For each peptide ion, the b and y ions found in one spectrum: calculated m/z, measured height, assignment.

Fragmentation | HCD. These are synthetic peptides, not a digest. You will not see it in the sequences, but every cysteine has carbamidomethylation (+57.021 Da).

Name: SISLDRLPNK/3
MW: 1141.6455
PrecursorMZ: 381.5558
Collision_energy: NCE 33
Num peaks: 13
147.1128 60 y1
201.1234 68 b2
261.1557 22 y2
314.2005 9 y5++
358.2085 44 y3
371.7140 6 y6++
428.2560 15 y7++
471.2926 6 y4
471.7720 68 y8++
627.3937 24 y5
742.4206 100 y6
855.5047 17 y7
942.5367 7 y8

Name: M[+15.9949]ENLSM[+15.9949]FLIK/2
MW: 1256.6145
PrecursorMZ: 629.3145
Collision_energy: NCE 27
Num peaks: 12
147.1128 100 y1
260.1969 65 y2
277.0853 9 b2
373.2809 32 y3
391.1282 4 b3
520.3494 58 y4
591.2443 24 b5
667.3848 94 y5
738.2797 16 b6
885.3481 13 b7
998.4322 23 b8
1111.5162 15 b9

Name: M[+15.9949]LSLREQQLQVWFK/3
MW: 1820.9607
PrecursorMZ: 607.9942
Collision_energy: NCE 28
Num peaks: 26
147.1128 8 y1
261.1267 17 b2
294.1812 13 y2
309.1756 1 b5++
348.1588 4 b3
410.7394 1 y6++
437.7262 2 b7++
480.2605 11 y3
501.7555 8 b8++
558.2975 3 b9++
579.3289 10 y4
603.3193 3 y9++
622.3268 5 b10++
671.8610 2 b11++
681.3699 8 y10++
707.3875 15 y5
737.9119 18 y11++
764.9007 1 b12++
781.4279 100 y12++
820.4716 10 y6
837.9699 18 y13++
874.4451 4 b7
948.5302 4 y7
1002.5037 4 b8
1115.5878 1 b9
1205.6313 1 y9

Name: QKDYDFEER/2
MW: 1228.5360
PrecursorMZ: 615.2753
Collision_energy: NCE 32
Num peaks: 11
175.1190 21 y1
257.1608 2 b2
304.1616 36 y2
372.1878 2 b3
433.2041 14 y3
551.2460 11 y8++
580.2725 57 y4
695.2995 46 y5
858.3629 49 y6
973.3898 100 y7
1101.4847 4 y8

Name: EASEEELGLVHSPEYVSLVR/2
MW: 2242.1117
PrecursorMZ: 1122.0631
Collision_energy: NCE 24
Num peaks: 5
962.5306 67 y8
1049.5626 67 y9
1186.6215 100 y10
1194.5637 33 b11
1285.6899 33 y11